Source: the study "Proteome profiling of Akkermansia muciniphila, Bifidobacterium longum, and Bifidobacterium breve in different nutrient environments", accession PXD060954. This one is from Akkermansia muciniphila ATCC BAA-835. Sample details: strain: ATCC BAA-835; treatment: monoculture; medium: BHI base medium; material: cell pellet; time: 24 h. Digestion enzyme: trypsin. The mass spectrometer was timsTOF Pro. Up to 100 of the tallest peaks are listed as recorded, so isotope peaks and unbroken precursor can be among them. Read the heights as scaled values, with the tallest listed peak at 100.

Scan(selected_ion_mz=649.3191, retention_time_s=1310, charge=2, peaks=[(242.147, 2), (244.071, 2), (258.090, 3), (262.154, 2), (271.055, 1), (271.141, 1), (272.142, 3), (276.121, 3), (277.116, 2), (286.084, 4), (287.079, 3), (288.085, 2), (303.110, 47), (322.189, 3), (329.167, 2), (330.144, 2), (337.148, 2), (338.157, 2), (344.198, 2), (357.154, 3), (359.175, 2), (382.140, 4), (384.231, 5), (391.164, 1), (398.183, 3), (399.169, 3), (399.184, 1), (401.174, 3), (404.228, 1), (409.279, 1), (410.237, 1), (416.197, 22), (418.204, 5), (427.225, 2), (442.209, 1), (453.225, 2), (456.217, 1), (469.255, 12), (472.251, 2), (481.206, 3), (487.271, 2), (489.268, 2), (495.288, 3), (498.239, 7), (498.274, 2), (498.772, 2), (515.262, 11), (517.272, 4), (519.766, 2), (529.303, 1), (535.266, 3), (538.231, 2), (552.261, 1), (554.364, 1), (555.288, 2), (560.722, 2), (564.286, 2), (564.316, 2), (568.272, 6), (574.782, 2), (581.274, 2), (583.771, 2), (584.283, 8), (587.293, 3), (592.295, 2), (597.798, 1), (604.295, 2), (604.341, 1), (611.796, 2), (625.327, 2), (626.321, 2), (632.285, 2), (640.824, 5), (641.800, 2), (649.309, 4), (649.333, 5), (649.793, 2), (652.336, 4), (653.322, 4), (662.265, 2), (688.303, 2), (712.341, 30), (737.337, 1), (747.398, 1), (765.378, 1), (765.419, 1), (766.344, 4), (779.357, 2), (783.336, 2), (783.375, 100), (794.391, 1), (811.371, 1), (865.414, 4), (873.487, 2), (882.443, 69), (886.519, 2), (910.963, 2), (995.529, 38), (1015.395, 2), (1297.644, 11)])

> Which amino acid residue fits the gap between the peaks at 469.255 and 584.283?
The residue mass of aspartate (D) is 115.027, which matches the gap of 115.028.

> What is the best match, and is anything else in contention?
1. NGMLVAQDFFR	99%

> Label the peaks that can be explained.
286.084 [b_3-NH3] | 303.110 [b_3] | 322.189 [y_2] | 344.198 [internal-MLV] | 398.183 [b_4-H2O] | 399.169 [b_4-NH3] | 399.184 [b_4-H2O M+1] | 416.197 [b_4] | 469.255 [y_3] | 487.271 [a_5] | 489.268 [y_8-H2O++] | 498.239 [b_5-NH3] | 498.274 [y_8++] | 498.772 [y_8++ M+1] | 515.262 [b_5] | 538.231 [internal-QDFF] | 584.283 [y_4] | 592.295 [y_10++] | 712.341 [y_5] | 765.378 [y_6-H2O] | 766.344 [y_6-NH3] | 783.375 [y_6] | 811.371 [b_8-H2O] | 865.414 [y_7-NH3] | 882.443 [y_7] | 995.529 [y_8]

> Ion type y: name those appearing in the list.
y2, y3, y4, y5, y6, y7, y8 and y10.

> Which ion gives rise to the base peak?
The ion y_6 accounts for m/z 783.375: the last 6 residues (AQDFFR), charge 1+.

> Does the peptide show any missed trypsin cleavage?
Count: 0.

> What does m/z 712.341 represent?
m/z 712.341 is y_5: the last 5 residues (QDFFR), charge 1+.